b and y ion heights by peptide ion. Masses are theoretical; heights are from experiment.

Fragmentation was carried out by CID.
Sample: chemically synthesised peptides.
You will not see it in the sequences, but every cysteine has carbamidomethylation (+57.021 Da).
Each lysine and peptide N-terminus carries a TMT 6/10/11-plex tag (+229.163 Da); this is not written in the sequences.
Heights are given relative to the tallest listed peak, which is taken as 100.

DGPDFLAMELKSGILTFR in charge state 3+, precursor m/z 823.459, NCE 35
345.1971 <21> "b1"
402.2186 <29> "b2"
423.2350 <4> "y3"
536.3191 <12> "y4"
575.8609 <8> "y8²⁺"
614.2983 <71> "b4"
632.4030 <38> "y9²⁺"
696.9243 <12> "y10²⁺"
706.4246 <12> "y6"
761.3668 <21> "b5"
762.4445 <12> "y11²⁺"
793.4567 <29> "y7"
797.9631 <29> "y12²⁺"
838.4601 <21> "b11²⁺"
854.5051 <8> "y13²⁺"
874.4508 <12> "b6"
881.9761 <12> "b12²⁺"
910.4869 <21> "b13²⁺"
928.0393 <100> "y14²⁺"
945.4879 <17> "b7"
967.0289 <29> "b14²⁺"
985.5527 <8> "y15²⁺"
1023.5709 <29> "b15²⁺"
1034.0791 <42> "y16²⁺"
1062.5898 <83> "y17²⁺"
1074.0947 <17> "b16²⁺"
1076.5284 <8> "b8"
1147.6290 <21> "b17²⁺"
1150.7146 <12> "y8"
1205.5710 <12> "b9"
1263.7986 <4> "y9"

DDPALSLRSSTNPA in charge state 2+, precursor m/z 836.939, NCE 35
345.1971 <12> "b1"
460.2241 <70> "b2"
549.3113 <2> "b8²⁺"
628.3140 <3> "b4"
686.8671 <2> "b11²⁺"
732.3635 <2> "y7"
741.3980 <4> "b5"
743.8886 <23> "b12²⁺"
792.4150 <7> "b13²⁺"
932.4796 <4> "y9"
941.5141 <1> "b7"
1045.5636 <3> "y10"
1116.6007 <1> "y11"
1213.6536 <100> "y12"
1328.6804 <8> "y13"
1486.7699 <1> "b12"

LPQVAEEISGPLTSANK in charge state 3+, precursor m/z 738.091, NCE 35
343.2543 <40> "b1"
375.2214 <2> "y5²⁺"
376.2757 <48> "y1"
440.3070 <1> "b2"
480.2898 <53> "y7²⁺"
490.3187 <88> "y2"
508.8005 <22> "y8²⁺"
552.3165 <19> "y9²⁺"
561.3558 <100> "y3"
568.3656 <11> "b3"
608.8586 <10> "y10²⁺"
648.3878 <86> "y4"
667.4340 <40> "b4"
673.3799 <8> "y11²⁺"
749.4355 <37> "y5"
822.9539 <2> "y14²⁺"
862.5195 <14> "y6"
867.5137 <18> "b6"
886.9832 <1> "y15²⁺"
935.5096 <2> "y16²⁺"
959.5723 <52> "y7"
996.5563 <33> "b7"
1016.5938 <26> "y8"
1103.6259 <16> "y9"
1109.6404 <40> "b8"
1196.6724 <24> "b9"
1216.7098 <1> "y10"
1253.6938 <35> "b10"

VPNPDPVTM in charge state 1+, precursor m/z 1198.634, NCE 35
447.2272 <8> "y4"
540.3343 <9> "b3"
637.3871 <2> "b4"
659.3069 <20> "y6"
752.4140 <100> "b5"
773.3498 <1> "y7"
849.4668 <1> "b6"
870.4026 <71> "y8"
948.5352 <12> "b7"
1049.5829 <8> "b8"

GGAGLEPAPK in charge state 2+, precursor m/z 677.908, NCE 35
287.1917 <3> "b1"
344.2131 <7> "b2"
376.2757 <15> "y1"
385.7341 <4> "y5²⁺"
415.2502 <9> "b3"
472.2717 <17> "b4"
473.3285 <84> "y2"
506.3055 <4> "y8²⁺"
534.8162 <1> "y9²⁺"
544.3656 <4> "y3"
585.3558 <28> "b5"
641.4184 <98> "y4"
714.3984 <100> "b6"
770.4610 <16> "y5"
811.4511 <8> "b7"
882.4882 <39> "b8"
883.5450 <17> "y6"
940.5665 <10> "y7"
979.5410 <2> "b9"
1011.6036 <3> "y8"
1068.6251 <4> "y9"

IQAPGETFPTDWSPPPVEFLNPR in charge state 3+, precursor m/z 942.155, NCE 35
272.1717 <5> "y2"
343.2543 <3> "b1"
386.2146 <8> "y3"
471.3128 <6> "b2"
486.2691 <3> "y8²⁺"
499.2987 <3> "y4"
534.7955 <19> "y9²⁺"
542.3500 <17> "b3"
583.3218 <100> "y10²⁺"
626.8379 <8> "y11²⁺"
639.4027 <2> "b4"
646.3671 <16> "y5"
696.4242 <3> "b5"
719.8775 <5> "y12²⁺"
775.4097 <14> "y6"
777.3910 <8> "y13²⁺"
825.4668 <11> "b6"
827.9149 <6> "y14²⁺"
874.4781 <6> "y7"
876.4412 <33> "y15²⁺"
926.5145 <12> "b7"
971.5309 <11> "y8"
1000.4993 <3> "y17²⁺"
1065.0205 <3> "y18²⁺"
1068.5836 <20> "y9"
1073.5829 <77> "b8"
1142.0576 <6> "y20²⁺"
1165.6365 <78> "y10"
1170.6356 <2> "b9"
1177.5762 <3> "y21²⁺"
1241.6055 <3> "y22²⁺"
1252.6685 <20> "y11"
1271.6833 <5> "b10"
1386.7102 <9> "b11"
1438.7478 <3> "y12"
1572.7896 <11> "b12"
1659.8217 <30> "b13"

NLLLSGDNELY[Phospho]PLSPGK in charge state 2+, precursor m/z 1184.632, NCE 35
344.2131 <3> "b1"
376.2757 <25> "y1"
433.2972 <3> "y2"
457.2972 <11> "b2"
530.3500 <52> "y3"
570.3813 <18> "b3"
592.3199 <2> "y8²⁺"
617.3820 <18> "y4"
656.8412 <1> "y9²⁺"
683.4653 <25> "b4"
713.8627 <3> "y10²⁺"
730.4661 <4> "y5"
770.4974 <17> "b5"
771.3762 <26> "y11²⁺"
799.8869 <2> "y12²⁺"
827.5188 <100> "y6"
843.4029 <3> "y13²⁺"
899.9449 <28> "y14²⁺"
942.5458 <51> "b7"
956.4869 <7> "y15²⁺"
1013.0290 <5> "y16²⁺"
1056.5887 <16> "b8"
1070.5485 <20> "y7"
1185.6312 <2> "b9"
1298.7153 <25> "b10"
1312.6752 <2> "y9"
1426.7180 <24> "y10"
1541.7450 <60> "y11"
1598.7665 <12> "y12"
1638.7977 <1> "b12"
1685.7985 <16> "y13"
1751.8818 <8> "b13"
1798.8826 <5> "y14"
1838.9138 <3> "b14"
1911.9667 <3> "y15"
1935.9667 <3> "b15"
1992.9880 <7> "b16"